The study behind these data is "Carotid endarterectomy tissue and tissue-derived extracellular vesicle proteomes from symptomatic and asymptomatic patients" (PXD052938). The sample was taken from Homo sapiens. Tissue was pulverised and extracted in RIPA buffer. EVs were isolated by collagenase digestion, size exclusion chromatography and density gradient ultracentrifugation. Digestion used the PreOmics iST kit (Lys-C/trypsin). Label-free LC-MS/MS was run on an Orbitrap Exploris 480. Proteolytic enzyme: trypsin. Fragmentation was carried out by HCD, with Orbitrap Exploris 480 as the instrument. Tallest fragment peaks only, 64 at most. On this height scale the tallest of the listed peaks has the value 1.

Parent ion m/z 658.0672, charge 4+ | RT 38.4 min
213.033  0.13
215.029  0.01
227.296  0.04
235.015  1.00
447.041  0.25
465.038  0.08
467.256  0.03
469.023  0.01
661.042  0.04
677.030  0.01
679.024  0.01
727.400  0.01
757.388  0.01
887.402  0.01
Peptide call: VQAAHQW[Trp->Kynurenin]REDFASNEVVYYNAK - 30%; else another sequence or form - 70%
Assignments:
213.033  0.13 "?"
215.029  0.01 "?"
227.296  0.04 "?"
235.015  1.00 "?"
447.041  0.25 "?"
465.038  0.08 "?"
467.256  0.03 "?"
469.023  0.01 "?"
661.042  0.04 "?"
677.030  0.01 "?"
679.024  0.01 "?"
727.400  0.01 "?"
757.388  0.01 "y6"
887.402  0.01 "b15(2+)"